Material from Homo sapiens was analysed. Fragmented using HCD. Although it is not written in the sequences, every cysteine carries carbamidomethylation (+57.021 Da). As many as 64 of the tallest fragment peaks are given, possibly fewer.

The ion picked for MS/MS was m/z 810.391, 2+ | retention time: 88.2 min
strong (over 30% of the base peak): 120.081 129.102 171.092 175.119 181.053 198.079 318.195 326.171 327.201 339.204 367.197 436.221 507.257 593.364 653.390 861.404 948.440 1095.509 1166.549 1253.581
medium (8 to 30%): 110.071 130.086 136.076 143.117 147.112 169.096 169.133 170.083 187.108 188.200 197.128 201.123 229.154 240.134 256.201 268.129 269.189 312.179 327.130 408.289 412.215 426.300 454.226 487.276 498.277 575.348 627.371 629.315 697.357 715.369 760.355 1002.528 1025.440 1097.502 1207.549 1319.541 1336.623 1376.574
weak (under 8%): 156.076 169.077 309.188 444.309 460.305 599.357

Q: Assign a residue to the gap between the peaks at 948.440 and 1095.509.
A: The residue mass of phenylalanine (F) is 147.068, which matches the gap of 147.069.

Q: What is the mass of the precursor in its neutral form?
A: A neutral mass of 1618.767 Da follows from (m/z − 1.00728) × 2.

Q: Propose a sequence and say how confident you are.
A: [Gln->pyro-Glu]-QGVVSAFSTMMSVHR
How sure: secure
Also possible: nothing close

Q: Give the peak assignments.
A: 175.119 is y1, 312.179 is y2, 498.277 is y4, 629.315 is y5, 760.355 is y6, 861.404 is y7, 948.440 is y8, 1095.509 is y9, 1166.549 is y10, 1253.581 is y11, 268.129 is b3, 367.197 is b4, 454.226 is b5, 436.221 is b5-H2O, 507.257 is b6-H2O, 240.134 is a3, 339.204 is a4, 169.096 is internal-VS-H2O, 187.108 is internal-VS, 110.071 is immonium H, 120.081 is immonium F

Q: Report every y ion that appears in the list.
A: y1, y2, y4, y5, y6, y7, y8, y9, y10 and y11.

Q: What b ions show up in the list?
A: b3, b4 and b5.